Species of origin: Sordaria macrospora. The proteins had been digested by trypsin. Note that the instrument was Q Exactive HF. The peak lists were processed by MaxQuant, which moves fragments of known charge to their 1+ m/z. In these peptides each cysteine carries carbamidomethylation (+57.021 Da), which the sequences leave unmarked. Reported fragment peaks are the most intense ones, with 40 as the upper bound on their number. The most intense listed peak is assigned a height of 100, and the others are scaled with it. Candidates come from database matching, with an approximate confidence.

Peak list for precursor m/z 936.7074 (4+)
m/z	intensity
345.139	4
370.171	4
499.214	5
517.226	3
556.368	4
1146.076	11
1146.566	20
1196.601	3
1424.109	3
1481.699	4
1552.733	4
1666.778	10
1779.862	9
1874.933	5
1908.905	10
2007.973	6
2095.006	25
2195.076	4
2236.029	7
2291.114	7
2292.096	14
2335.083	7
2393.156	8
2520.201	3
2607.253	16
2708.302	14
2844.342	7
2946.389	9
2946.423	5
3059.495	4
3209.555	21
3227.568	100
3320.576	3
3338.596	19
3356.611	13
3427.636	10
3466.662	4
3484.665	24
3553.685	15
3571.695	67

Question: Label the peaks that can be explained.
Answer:
556.368 y4
1481.699 y13
1552.733 y14
1666.778 y15
1779.862 y16
1908.905 y17
2007.973 y18
2095.006 y19
2291.114 y21
1146.076 y21 2+
1196.601 y22 2+
2520.201 y23
2607.253 y24
2708.302 y25
2946.423 y27
3059.495 y28
3227.568 y30
3356.611 y31
3427.636 y32
3484.665 y33
3571.695 y34
517.226 b6
3209.555 y30-H2O
3338.596 y31-H2O
3466.662 y33-H2O
3553.685 y34-H2O
370.171 b5-H2O
499.214 b6-H2O
345.139 int. SGAE

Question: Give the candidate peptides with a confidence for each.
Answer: TASGAEPALTHTSQTPVSVELNAASFSSSDEDRKPR (prob. 99%)

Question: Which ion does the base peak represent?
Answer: The signal at m/z 3227.568 corresponds to y30, namely the last 30 residues (PALTHTSQTPVSVELNAASFSSSDEDRKPR), charge 1+.

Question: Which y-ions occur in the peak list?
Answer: y4, y13, y14, y15, y16, y17, y18, y19, y21, y22, y23, y24, y25, y27, y28, y30, y31, y32, y33 and y34.